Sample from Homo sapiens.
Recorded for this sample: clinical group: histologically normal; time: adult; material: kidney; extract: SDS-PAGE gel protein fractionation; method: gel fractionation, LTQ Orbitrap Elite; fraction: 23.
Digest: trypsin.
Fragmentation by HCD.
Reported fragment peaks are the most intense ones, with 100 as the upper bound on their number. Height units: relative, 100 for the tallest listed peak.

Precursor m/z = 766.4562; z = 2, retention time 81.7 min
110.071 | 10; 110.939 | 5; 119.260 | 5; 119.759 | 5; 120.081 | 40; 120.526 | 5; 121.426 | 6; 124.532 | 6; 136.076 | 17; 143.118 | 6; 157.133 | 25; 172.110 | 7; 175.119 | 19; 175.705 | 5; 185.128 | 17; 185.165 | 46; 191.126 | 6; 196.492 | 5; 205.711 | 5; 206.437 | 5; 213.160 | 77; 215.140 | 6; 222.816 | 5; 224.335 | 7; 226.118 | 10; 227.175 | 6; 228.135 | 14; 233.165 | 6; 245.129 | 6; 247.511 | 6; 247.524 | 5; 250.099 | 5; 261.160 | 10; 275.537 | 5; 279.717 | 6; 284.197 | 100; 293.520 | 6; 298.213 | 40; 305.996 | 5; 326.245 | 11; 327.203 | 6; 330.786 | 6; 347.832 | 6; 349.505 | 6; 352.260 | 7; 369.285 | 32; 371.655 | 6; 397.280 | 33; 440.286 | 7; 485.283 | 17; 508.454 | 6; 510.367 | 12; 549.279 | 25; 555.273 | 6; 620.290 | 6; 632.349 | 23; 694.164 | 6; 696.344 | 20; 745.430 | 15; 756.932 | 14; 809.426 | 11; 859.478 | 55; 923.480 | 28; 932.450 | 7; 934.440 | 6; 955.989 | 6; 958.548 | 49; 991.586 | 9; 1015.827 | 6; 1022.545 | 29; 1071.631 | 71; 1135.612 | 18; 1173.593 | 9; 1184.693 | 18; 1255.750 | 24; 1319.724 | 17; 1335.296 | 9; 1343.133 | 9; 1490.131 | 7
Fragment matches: b3 = 284.20, b2 = 213.16, y10-CH4SO = 1071.63, y8-CH4SO = 859.48, y9-CH4SO = 958.55, a2 = 185.17, int(LAI) = 298.21, immonium F = 120.08, b4 = 397.28, a4 = 369.29, y9 = 1022.55, y8 = 923.48, y5 = 549.28, y12-CH4SO = 1255.75, y6-CH4SO = 632.35, y6 = 696.34, y1 = 175.12, y10 = 1135.61, y5-CH4SO = 485.28, int(GGI) = 228.14, b5 = 510.37, int(ILV) = 326.25, y7 = 809.43, int(ILVN) = 440.29, int(LVN) = 327.20
Call: VLAILVNIFGGIM[+15.9949]R, 0.99
Mods: oxidation on M13 | Calculated mass: 1530.8956 Da | Precursor error: +1.5 ppm | Protein match: Succinate--CoA ligase [ADP-forming] subunit beta, mitochondrial (SUCLA2, Q9P2R7) | Location: 370-383